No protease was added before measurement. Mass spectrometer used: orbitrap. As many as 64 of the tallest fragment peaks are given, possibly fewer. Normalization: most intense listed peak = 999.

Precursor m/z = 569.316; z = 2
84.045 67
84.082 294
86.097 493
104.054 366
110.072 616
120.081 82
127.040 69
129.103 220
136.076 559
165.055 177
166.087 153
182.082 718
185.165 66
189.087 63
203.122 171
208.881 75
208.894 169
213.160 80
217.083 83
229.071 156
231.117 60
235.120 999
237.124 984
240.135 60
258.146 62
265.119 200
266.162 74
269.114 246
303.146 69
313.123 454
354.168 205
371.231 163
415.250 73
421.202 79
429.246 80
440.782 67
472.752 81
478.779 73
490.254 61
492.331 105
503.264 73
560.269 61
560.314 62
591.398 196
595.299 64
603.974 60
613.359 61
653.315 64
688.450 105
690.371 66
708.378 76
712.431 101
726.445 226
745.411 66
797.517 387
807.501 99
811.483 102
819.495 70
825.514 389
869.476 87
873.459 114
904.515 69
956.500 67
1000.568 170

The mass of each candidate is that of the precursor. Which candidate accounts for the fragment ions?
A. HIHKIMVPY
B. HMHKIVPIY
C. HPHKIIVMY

C, HPHKIIVMY. Matched b and y ions per candidate: 3 for A, 3 for B and 8 for C.

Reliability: 0.99
Peak annotations: 235.12 b(2), 182.08 y(1), 110.07 immonium H, 136.08 immonium Y, 86.10 immonium L/I, 313.12 y(2), 825.51 b(7), 797.52 a(7), 104.05 immonium M, 84.08 immonium K-NH3, 726.45 b(6), 354.17 b(3)-H2O, 203.12 int VM-CO, 1000.57 y(8), 492.33 int HKII, 688.45 int PHKIIV, 807.50 b(7)-H2O, 213.16 int IV, 266.16 int HK, 478.78 b(8)²⁺, 185.17 int IV-CO, 560.31 precursor-H2O²⁺, 613.36 b(5), 231.12 int VM